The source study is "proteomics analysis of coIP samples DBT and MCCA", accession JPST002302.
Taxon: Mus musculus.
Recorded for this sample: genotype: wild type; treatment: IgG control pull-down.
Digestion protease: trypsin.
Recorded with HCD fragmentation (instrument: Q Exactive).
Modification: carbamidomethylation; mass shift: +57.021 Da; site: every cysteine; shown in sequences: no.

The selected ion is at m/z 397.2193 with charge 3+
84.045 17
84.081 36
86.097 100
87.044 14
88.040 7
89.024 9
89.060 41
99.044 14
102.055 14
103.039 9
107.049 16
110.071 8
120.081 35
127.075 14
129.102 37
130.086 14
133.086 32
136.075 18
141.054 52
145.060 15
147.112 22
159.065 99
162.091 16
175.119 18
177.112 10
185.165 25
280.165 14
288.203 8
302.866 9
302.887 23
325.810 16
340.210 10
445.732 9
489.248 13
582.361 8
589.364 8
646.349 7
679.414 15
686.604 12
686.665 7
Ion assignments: imm(L/I) (86.097), y1-18 (129.102), imm(K-17) (84.081), a2 (185.165), y1 (147.112), imm(E-18) (84.045), y1-17 (130.086), imm(E) (102.055), y9^2+ (489.248), y8^2+ (445.732), y5 (589.364), imm(D) (88.040)
Match: VLSGEDKSNIK
Reliability: 90%
Elemental formula: C50H88N14O19; Calculated monoisotopic mass: 1188.6350 Da; Backbone bonds with an ion: 4 of 10; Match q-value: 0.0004; Neutral mass: 1188.636 Da